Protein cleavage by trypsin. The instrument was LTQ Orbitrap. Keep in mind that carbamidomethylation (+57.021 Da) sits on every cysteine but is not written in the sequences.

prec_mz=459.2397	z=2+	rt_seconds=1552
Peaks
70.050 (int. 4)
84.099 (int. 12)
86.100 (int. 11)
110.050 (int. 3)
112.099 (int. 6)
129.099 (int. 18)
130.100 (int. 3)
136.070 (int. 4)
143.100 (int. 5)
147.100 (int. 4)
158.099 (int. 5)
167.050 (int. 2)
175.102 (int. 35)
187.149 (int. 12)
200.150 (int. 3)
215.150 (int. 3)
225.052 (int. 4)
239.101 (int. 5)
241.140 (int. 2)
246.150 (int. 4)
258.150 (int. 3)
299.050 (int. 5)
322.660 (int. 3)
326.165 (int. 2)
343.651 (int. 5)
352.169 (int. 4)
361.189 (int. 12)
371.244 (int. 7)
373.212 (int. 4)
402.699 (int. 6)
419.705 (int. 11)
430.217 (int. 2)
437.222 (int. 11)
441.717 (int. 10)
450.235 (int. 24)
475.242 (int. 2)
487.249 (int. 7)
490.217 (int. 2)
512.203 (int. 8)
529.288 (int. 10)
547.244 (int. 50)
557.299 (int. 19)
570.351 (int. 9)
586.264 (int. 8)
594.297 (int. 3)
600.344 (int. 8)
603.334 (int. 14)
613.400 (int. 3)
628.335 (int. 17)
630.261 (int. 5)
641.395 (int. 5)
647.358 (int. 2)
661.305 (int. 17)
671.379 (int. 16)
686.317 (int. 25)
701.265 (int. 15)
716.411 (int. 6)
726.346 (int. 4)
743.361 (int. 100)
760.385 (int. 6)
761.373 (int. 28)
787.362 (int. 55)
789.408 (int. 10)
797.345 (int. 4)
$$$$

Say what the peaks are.
- 490.217: y4
- 547.244: y5
- 352.169: y6^2
- 402.699: y7^2
- 557.299: b5
- 628.335: b6
- 743.361: b7
- 686.317: y6-NH3
- 787.362: y7-NH3
- 726.346: b7-NH3
- 600.344: a6
- 450.235: prec-H2O^2

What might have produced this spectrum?
LTRGEADR (confidence 99%)

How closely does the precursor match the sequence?
Theory gives m/z 459.2436; the error is then -8.5 ppm.

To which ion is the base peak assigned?
The m/z 743.361 peak is b7, meaning the first 7 residues (LTRGEAD), charge 1+.

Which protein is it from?
Small ribosomal subunit protein eS10 (RPS10, P46783), residues 117 to 124.